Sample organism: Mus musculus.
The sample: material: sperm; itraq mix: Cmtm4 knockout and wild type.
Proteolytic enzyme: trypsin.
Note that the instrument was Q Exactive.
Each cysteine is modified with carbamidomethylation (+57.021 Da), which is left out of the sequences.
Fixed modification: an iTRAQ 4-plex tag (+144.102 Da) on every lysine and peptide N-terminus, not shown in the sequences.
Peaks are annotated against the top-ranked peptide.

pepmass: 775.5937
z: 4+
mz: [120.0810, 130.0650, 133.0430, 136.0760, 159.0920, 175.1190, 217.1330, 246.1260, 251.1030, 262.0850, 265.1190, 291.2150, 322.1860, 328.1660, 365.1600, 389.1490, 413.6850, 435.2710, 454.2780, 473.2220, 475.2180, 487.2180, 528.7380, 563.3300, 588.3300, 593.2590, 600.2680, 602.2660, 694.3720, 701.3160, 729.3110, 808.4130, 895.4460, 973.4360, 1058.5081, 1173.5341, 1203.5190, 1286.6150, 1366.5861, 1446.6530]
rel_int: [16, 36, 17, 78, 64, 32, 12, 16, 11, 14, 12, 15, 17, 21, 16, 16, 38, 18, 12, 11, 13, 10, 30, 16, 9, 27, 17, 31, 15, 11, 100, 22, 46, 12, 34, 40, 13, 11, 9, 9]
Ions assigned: imm F (120.0810) | imm C(cam) (133.0430) | imm Y (136.0760) | imm W (159.0920) | y1 (175.1190) | int(YS) (251.1030) | int(TC) (262.0850) | b3^2 (265.1190) | y2 (322.1860) | b5^2 (365.1600) | int(CLD) (389.1490) | b6^2 (413.6850) | y3 (435.2710) | int(EPFT) (475.2180) | b7^2 (487.2180) | b8-H2O^2 (528.7380) | y4 (563.3300) | b9-H2O^2 (593.2590) | b4 (600.2680) | b9^2 (602.2660) | y5 (694.3720) | a5 (701.3160) | b5 (729.3110) | y6 (808.4130) | y7 (895.4460) | b7 (973.4360) | y8 (1058.5081) | y9 (1173.5341) | b9 (1203.5190) | y10 (1286.6150) | b10 (1366.5861) | y11 (1446.6530)
Top candidate: SHCAEPFTEYWTCLDYSNMQLFR
ID confidence: 99%
Modified residues: only the fixed ones
Molecular formula: C135[13C]3H195N34[15N]O41S3
Monoisotopic mass: 3098.3483 Da
Mass error: -0.8 ppm
Bond coverage: 18 of 22
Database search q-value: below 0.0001
Species: Mus musculus
Measured neutral mass: 3098.346 Da